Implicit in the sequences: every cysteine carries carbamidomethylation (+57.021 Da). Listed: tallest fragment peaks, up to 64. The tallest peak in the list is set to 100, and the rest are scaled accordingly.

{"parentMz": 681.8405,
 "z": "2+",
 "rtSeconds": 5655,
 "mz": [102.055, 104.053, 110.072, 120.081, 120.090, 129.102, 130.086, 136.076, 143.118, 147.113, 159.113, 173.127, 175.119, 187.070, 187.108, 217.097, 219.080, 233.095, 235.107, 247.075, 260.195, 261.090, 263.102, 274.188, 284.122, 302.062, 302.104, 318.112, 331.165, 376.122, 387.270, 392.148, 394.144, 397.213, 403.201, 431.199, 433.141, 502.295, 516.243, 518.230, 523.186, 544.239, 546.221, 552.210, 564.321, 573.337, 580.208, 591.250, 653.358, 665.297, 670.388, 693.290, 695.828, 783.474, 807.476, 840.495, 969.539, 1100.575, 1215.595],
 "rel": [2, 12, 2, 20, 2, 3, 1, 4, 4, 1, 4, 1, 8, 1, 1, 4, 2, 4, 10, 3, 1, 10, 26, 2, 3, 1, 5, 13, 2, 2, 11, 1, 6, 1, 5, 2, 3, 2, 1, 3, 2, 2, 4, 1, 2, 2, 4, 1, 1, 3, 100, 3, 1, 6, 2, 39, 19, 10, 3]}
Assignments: y6 at 670.388 | y8 at 840.495 | b2 at 263.102 | F immonium at 120.081 | y9 at 969.539 | internal MEG at 318.112 | M immonium at 104.053 | y3 at 387.270 | a2 at 235.107 | y10 at 1100.575 | internal ME at 261.090 | y1 at 175.119 | b3 at 394.144 | y7 at 783.474 | b5 at 580.208 | internal ME-CO at 233.095 | y11 at 1215.595 | internal DMEG at 433.141 | b6 at 693.290 | internal DM at 247.075 | a6 at 665.297 | internal PAD at 284.122 | y4 at 502.295 | y2 at 274.188 | b4 at 523.186 | internal DM-CO at 219.080 | internal MEGL at 431.199 | y5 at 573.337 | E immonium at 102.055 | internal EG at 187.070 | y6-NH3 at 653.358 | a5 at 552.210
Likeliest peptide: FDMEGLPADLVR 0.99
Modified residues: none | Chemical formula: C60H95N15O19S | Bonds covered: 11 of 11 | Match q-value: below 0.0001 | Observed mass: 1361.666 Da | Order taken from the database: none

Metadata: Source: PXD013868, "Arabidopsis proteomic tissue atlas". This one is from Arabidopsis thaliana. Sample details: strain: Columbia-0; genotype: wild type. The enzyme used for digestion was trypsin. Spectra were recorded on Q Exactive HF using HCD fragmentation.